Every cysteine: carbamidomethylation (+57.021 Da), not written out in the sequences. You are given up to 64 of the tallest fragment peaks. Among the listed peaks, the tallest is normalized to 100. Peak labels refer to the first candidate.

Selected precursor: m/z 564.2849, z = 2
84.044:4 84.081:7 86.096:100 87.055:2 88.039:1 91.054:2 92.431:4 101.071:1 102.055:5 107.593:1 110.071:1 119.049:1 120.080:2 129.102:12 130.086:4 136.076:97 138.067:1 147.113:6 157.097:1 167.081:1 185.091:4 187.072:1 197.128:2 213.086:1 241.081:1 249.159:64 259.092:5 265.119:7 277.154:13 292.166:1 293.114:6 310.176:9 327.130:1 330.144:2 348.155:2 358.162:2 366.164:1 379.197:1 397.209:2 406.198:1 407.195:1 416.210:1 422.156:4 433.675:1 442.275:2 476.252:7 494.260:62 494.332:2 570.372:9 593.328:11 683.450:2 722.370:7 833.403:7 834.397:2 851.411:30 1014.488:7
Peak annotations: 147.113 y1+ +K, 310.176 y2+ +Y, 397.209 y3+ +S, 494.260 y4+ +P, 593.328 y5+ +V, 722.370 y6+ +E, 851.411 y7+ +E, 1014.488 y8+ +Y, 277.154 b2+ +LY, 406.198 b3+ +E, 129.102 y1-H2O+, 130.086 y1-NH3+, 292.166 y2-H2O+, 379.197 y3-H2O+, 476.252 y4-H2O+, 833.403 y7-H2O+, 834.397 y7-NH3+, 249.159 a2+, 157.097 int(PS-CO), 167.081 int(PS-H2O), 185.091 int(PS), 197.128 int(VP), 241.081 int(EE-H2O), 259.092 int(EE), 265.119 int(YE-CO), 293.114 int(YE), 330.144 int(PSY-H2O), 348.155 int(PSY), 358.162 int(EEV), 422.156 int(YEE), 84.044 Imm-E-H2O, 84.081 Imm-K-NH3, 86.096 Imm-L/I, 102.055 Imm-E, 136.076 Imm-Y
Leading candidate: LYEEVPSYK
Posterior probability: 0.99
Formula: C53H78N10O17 | Monoisotopic mass: 1126.5546 Da | Error: +0.5 ppm | Share of listed intensity explained: 93% | Bond coverage: 8 of 8 | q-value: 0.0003 | Precursor neutral mass: 1126.555 Da | Residues whose order the peaks leave open: none

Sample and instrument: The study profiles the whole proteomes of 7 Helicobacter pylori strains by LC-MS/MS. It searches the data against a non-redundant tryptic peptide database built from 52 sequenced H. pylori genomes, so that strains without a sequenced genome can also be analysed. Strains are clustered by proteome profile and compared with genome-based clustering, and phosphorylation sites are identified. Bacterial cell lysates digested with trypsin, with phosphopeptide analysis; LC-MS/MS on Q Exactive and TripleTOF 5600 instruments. Conditions of this sample: organism: Helicobacter pylori. The proteins underwent trypsin digestion.